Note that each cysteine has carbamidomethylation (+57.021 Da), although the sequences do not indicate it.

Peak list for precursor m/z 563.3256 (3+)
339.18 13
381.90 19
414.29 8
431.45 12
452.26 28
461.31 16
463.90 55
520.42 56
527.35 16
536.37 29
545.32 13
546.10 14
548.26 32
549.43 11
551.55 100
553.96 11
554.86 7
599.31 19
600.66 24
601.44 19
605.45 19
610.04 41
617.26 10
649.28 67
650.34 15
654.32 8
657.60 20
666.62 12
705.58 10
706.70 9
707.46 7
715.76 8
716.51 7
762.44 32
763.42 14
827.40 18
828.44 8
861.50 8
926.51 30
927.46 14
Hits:
#1 EQVLFPLVLTSSLNK, 99%
Modifications: none | Elemental formula: C78H130N18O23 | Monoisotopic mass: 1686.9556 Da | Error: -0.4 ppm | Intensity explained: 70% | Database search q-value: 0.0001 | Stretches of unproven order: E1-Q2, P6-L7, S12-K15
Fragment matches: 461.31 = y4+, 548.26 = y5+ +S, 649.28 = y6+ +T, 762.44 = y7+ +L, 381.90 = y7++, 861.50 = y8+ +V, 431.45 = y8++, 536.37 = y10++ +PL, 610.04 = y11++ +F, 666.62 = y12++ +L, 715.76 = y13++ +V, 617.26 = b5+, 827.40 = b7+ +PL, 414.29 = b7++, 926.51 = b8+ +V, 463.90 = b8++, 520.42 = b9++ +L, 339.18 = b3-H2O+, 452.26 = b4-H2O+, 599.31 = b5-H2O+, 605.45 = b11-H2O++, 705.58 = b13-H2O++, 549.43 = y5+ isotope, 650.34 = y6+ isotope, 763.42 = y7+ isotope, 828.44 = b7+ isotope, 927.46 = b8+ isotope

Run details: Derived from Magallana gigas. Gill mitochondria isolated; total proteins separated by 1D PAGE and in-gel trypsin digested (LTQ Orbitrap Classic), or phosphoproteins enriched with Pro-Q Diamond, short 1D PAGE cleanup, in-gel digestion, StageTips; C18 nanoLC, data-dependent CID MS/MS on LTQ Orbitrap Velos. The sample: material: gill mitochondria; extract: phosphoprotein-enriched mitochondrial proteins. Proteolytic enzyme: trypsin. Fragmentation: CID. Fragment m/z values are accurate only to about 0.5.